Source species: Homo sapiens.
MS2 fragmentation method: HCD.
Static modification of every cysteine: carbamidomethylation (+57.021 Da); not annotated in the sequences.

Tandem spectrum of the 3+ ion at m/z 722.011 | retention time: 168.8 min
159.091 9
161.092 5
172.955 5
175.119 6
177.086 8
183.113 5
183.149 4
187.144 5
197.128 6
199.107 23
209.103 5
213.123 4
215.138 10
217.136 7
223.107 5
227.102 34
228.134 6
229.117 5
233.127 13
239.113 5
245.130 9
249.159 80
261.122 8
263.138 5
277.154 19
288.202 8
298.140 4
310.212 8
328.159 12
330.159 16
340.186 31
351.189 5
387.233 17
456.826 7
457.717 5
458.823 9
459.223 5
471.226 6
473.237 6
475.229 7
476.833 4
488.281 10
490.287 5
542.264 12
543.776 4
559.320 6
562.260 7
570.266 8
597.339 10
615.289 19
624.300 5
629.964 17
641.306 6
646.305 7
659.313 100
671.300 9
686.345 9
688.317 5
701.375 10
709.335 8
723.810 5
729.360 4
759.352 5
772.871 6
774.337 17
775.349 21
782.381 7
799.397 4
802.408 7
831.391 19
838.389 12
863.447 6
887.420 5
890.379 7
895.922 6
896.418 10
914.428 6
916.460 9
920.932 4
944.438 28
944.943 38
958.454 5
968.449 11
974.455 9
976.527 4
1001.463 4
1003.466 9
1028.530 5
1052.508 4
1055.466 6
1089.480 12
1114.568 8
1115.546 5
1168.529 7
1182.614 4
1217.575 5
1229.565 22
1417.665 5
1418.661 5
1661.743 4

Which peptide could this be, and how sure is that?
YLPELMAEKDSLDPSFTHA
Match probability: 0.99

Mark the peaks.
- 209.103: y2-H2O
- 249.159: a2
- 277.154: b2
- 328.159: y3
- 330.159: y6++
- 340.186: LPE internal
- 471.226: PELM internal
- 475.229: y4
- 542.264: PELMA internal
- 562.260: y5
- 570.266: PSFTH internal
- 629.964: y17+++
- 641.306: y6-H2O
- 659.313: y6
- 671.300: PELMAE internal
- 709.335: y13++
- 729.360: b6-H2O
- 774.337: y7
- 831.391: y15++
- 887.420: y8
- 895.922: y16++
- 896.418: y16++ iso1
- 944.438: y17++
- 944.943: y17++ iso1
- 974.455: y9
- 1089.480: y10
- 1217.575: y11
- 1417.665: y13
- 1418.661: y13 iso1